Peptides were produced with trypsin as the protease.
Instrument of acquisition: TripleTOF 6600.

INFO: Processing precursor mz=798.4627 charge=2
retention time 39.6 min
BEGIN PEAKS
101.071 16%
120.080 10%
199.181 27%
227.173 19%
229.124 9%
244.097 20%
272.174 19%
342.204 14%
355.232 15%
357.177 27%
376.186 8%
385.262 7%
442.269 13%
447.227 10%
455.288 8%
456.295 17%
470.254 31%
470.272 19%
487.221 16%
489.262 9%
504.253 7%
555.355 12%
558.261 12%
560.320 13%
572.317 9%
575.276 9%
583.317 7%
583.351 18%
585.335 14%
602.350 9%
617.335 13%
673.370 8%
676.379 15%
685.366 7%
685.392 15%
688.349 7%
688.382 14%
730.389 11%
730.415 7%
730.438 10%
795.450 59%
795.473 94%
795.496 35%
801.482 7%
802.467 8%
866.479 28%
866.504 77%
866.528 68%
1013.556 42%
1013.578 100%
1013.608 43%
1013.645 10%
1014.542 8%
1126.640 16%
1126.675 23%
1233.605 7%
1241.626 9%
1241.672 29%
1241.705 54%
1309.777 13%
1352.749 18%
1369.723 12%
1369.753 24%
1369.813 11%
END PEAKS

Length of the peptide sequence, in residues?
It contains 14 residues.

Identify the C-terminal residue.
Arginine, symbol R.

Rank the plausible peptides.
ILQDLFAPLEALPR, 0.99

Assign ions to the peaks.
101.071 Imm-Q, 120.080 Imm-F, 199.181 a2, 227.173 b2, 244.097 int(QD), 272.174 y2, 355.232 b3, 357.177 int(LQD), 376.186 int(DLF), 385.262 y3, 442.269 a4, 447.227 int(DLFA), 456.295 y4, 470.254 b4, 504.253 int(QDLF), 555.355 a5, 583.351 b5, 585.335 y5, 676.379 y12-H2O 2+, 685.366 y12 2+, 730.415 b6, 795.473 y7, 801.482 b7, 866.504 y8, 1013.578 y9, 1126.675 y10, 1241.705 y11, 1352.749 y12-NH3, 1369.753 y12

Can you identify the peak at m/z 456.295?
The ion observed at m/z 456.295 is y4. It represents the last 4 residues (ALPR), charge 1+.